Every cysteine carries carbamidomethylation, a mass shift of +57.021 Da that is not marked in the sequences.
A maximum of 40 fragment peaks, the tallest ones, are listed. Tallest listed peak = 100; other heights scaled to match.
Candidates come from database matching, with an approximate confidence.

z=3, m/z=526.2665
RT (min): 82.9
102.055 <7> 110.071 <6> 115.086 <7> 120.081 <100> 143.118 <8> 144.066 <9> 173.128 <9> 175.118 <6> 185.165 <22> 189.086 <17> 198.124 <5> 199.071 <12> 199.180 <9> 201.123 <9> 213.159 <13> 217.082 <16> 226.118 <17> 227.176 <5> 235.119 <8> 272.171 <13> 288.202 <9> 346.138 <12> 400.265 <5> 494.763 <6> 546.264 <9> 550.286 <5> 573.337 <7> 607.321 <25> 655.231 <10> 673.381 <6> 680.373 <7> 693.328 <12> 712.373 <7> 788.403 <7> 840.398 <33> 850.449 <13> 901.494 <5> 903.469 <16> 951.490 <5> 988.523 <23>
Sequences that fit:
* DTFPQSLDCLKPR	near certain
Mods: only the fixed ones | Theoretical neutral mass: 1575.7715 Da | Explained intensity: 59% | Cleavages seen: 9 of 12 | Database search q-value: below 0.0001 | Measured neutral mass: 1575.778 Da | Order not fixed by the main ion series: D1-T2, P4-Q5, C9-L10
Peak annotations: 120.08 imm. F, 173.13 internal SL-CO, 175.12 y1, 189.09 a2, 198.12 internal PQ-CO, 199.07 b2-H2O, 201.12 internal SL, 217.08 b2, 226.12 internal PQ, 272.17 y2, 346.14 b3-H2O, 400.27 y3, 494.76 y8++, 550.29 y9-NH3++, 607.32 y10++, 673.38 y5, 693.33 b12-NH3++, 788.40 y6, 901.49 y7, 988.52 y8

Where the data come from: Digest: trypsin. The mass spectrometer used was Orbitrap Exploris 480, with HCD as the fragmentation method.